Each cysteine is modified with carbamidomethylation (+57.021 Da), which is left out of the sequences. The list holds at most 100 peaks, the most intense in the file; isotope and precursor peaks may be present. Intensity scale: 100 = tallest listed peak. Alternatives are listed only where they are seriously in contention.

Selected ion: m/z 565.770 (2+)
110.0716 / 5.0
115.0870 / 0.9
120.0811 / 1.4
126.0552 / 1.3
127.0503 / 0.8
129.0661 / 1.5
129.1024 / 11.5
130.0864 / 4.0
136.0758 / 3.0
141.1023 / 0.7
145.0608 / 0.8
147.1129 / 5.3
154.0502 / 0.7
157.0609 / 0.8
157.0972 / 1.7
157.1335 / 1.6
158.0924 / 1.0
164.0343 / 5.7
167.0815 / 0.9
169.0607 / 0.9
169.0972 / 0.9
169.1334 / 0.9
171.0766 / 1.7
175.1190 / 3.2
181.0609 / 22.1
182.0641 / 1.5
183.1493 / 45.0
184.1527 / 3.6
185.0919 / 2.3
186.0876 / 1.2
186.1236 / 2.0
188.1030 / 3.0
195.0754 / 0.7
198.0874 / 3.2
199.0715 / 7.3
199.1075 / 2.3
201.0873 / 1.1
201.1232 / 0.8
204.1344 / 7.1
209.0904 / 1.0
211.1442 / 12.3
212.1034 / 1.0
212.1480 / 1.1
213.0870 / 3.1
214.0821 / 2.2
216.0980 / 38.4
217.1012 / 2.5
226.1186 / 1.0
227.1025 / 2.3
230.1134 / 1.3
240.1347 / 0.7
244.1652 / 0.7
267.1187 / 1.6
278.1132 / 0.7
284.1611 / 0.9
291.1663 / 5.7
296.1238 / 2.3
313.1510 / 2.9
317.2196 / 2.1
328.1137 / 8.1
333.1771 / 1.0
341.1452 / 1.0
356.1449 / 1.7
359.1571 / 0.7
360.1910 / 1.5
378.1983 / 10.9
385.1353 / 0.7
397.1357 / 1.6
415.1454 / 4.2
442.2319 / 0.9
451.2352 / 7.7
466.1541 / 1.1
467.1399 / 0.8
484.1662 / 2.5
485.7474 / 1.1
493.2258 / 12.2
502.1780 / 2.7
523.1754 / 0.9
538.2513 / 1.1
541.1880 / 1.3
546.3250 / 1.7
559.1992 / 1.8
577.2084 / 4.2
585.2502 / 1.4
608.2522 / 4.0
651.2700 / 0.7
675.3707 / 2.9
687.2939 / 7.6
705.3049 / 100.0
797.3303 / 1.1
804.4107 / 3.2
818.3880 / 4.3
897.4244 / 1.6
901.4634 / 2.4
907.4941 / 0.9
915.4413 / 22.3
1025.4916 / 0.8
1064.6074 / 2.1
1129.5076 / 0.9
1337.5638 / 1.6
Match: SQPIPDDSSGK
Reliability: 0.99
Chemical formula: C46H75N13O20; Matched intensity: 74%; Precursor neutral mass: 1129.525 Da
Peaks accounted for: 147.11 is y1 | 204.13 is y2 | 291.17 is y3 | 378.20 is y4 | 493.23 is y5 | 608.25 is y6 | 705.30 is y7 | 818.39 is y8 | 915.44 is y9 | 216.10 is b2 | 313.15 is b3 | 129.10 is y1-18 | 130.09 is y1-17 | 186.12 is y2-18 | 360.19 is y4-18 | 687.29 is y7-18 | 897.42 is y9-18 | 1025.49 is y10-18 | 198.09 is b2-18 | 199.07 is b2-17 | 296.12 is b3-17 | 188.10 is a2 | 127.05 is int(SG-18) | 145.06 is int(SG) | 183.15 is int(PI-28) | 185.09 is int(PD-28) | 211.14 is int(PI) | 213.09 is int(PD) | 226.12 is int(QP) | 328.11 is int(PDD) | 415.15 is int(PDDS) | 502.18 is int(PDDSS) | 538.25 is int(PIPDD) | 559.20 is int(PDDSSG) | 184.15 is int(PI-28) 13C | 212.15 is int(PI) 13C | 217.10 is b2 13C

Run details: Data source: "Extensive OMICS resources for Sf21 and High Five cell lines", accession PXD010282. Species listed for the study: Spodoptera frugiperda and Trichoplusia ni. Sample conditions: strain: Sf21; material: cells; extract: tryptic peptides, high pH reversed-phase prefractionated; method: MaxQuant Andromeda peak list, HCD FTMS. Proteins were cut into peptides with trypsin. Charge deconvolution was applied to those fragments whose charge was readable.